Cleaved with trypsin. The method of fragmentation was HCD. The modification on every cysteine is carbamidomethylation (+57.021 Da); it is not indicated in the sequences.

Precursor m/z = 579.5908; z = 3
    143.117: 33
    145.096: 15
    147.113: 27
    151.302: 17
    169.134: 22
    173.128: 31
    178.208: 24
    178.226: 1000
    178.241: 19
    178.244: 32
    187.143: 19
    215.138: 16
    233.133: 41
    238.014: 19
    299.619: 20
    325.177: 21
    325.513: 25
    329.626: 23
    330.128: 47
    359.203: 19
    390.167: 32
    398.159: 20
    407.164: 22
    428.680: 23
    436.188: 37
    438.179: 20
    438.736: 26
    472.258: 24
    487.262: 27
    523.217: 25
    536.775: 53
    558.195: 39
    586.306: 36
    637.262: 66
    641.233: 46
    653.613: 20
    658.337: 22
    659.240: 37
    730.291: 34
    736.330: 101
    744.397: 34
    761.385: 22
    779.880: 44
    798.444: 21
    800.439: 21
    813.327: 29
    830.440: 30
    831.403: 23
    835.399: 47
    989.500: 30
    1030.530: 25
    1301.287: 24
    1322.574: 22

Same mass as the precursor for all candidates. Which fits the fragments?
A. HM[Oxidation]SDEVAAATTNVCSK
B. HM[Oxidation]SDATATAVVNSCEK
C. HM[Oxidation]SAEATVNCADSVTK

Candidate B. Looking at matched b and y ions, we get 1 for A, 10 for B and 1 for C.

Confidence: confident
Annotation: y(1) = 147.11; b(6)²⁺ = 330.13; b(8)-H2O²⁺ = 407.16; y(3) = 436.19; y(4) = 523.22; b(5) = 558.20; y(5) = 637.26; b(6)-H2O = 641.23; b(6) = 659.24; b(7) = 730.29; y(6) = 736.33; b(8)-H2O = 813.33; y(7) = 835.40